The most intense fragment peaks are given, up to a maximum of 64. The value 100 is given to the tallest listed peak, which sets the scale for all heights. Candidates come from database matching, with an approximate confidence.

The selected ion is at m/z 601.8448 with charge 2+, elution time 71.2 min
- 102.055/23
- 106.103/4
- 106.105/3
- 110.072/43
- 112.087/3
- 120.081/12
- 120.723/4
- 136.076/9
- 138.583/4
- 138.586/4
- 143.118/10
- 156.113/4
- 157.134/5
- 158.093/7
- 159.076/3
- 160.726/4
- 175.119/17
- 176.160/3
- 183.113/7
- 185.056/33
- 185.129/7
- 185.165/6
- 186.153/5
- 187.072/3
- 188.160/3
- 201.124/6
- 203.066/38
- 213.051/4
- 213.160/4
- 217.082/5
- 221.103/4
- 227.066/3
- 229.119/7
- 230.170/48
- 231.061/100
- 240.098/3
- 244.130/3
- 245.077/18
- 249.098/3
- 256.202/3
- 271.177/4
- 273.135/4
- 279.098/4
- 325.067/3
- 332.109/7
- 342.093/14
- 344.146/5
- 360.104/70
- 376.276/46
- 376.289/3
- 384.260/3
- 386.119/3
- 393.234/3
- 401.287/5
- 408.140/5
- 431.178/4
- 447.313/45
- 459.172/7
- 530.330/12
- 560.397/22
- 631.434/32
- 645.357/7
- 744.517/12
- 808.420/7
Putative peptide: DDEVIALAK[TMT6plex]
P(correct): 0.99
PTMs: a TMT 6/10/11-plex tag on K9
Explained intensity: 67%
Source protein: Transcription elongation factor S-II (TfIIS, P20232)
Observed mass: 1201.675 Da
Order not shown by the fragments: none
Fragment matches: 102.055: imm. E, 157.134: internal IA-28, 185.129: internal IA, 185.165: internal VI-28, 201.124: internal EV-28, 203.066: a2, 213.051: b2-18, 213.160: internal VI, 217.082: internal DE-28, 227.066: internal DE-18, 229.119: internal EV, 230.170: whole tag, 231.061: b2, 245.077: internal DE, 332.109: a3, 342.093: b3-18, 344.146: internal DEV, 360.104: b3, 376.276: y1, 431.178: a4, 447.313: y2, 459.172: b4, 560.397: y3, 631.434: y4, 744.517: y5

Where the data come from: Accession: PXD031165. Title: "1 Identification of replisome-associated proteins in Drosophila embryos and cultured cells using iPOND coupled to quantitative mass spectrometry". In terms of species, the sample is from Drosophila melanogaster. Sample details: material: whole embryos; time: 3-5 h after egg laying (post-MZT); extract: iPOND streptavidin pull-down of EdU-labelled nascent chromatin; multiplexed conditions: EdU pulse and thymidine chase replicates. Digested with trypsin. For these spectra the fragmentation method was HCD.